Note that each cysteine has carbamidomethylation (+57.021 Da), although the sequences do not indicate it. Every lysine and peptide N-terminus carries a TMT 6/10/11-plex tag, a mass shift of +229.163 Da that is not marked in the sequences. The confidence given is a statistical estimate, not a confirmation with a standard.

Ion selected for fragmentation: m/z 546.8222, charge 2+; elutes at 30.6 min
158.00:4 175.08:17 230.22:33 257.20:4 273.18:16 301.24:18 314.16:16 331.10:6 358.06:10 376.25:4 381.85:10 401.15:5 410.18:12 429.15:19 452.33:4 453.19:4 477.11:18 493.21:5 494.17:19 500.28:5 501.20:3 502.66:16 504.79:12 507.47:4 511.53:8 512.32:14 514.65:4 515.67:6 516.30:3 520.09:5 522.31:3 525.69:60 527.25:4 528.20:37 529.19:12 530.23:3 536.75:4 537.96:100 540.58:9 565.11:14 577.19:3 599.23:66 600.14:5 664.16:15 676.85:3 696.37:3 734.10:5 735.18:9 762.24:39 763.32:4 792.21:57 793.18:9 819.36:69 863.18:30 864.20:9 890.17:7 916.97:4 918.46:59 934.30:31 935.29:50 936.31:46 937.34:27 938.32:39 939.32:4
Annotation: [(175.08, "y1 +R"), (331.10, "y3 +GV"), (494.17, "y4 +Y"), (565.11, "y5 +A"), (664.16, "y6 +V"), (735.18, "y7 +A"), (792.21, "y8 +G"), (301.24, "b1 +A"), (358.06, "b2 +G"), (429.15, "b3 +A"), (528.20, "b4 +V"), (599.23, "b5 +A"), (762.24, "b6 +Y"), (819.36, "b7 +G"), (918.46, "b8 +V"), (158.00, "y1-NH3"), (314.16, "y3-NH3"), (477.11, "y4-NH3"), (273.18, "a1"), (401.15, "a3"), (500.28, "a4"), (537.96, "prec-H2O++"), (529.19, "b4 iso1"), (600.14, "b5 iso1"), (763.32, "b6 iso1"), (793.18, "y8 iso1")]
Plausible peptides:
1. AGAVAYGVR | 99%
Modified residues: only the fixed ones; Error: +0.7 ppm; Bond coverage: 8 of 8; Organism: Mus musculus; Neutral mass: 1091.630 Da; Termini: one end was not made by the enzyme; Residues whose order the peaks leave open: none

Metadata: The sample comes from Mus musculus. Proteolysis: trypsin. Precursors were fragmented using CID. Fragment masses are of low resolution, good to about 0.5 m/z.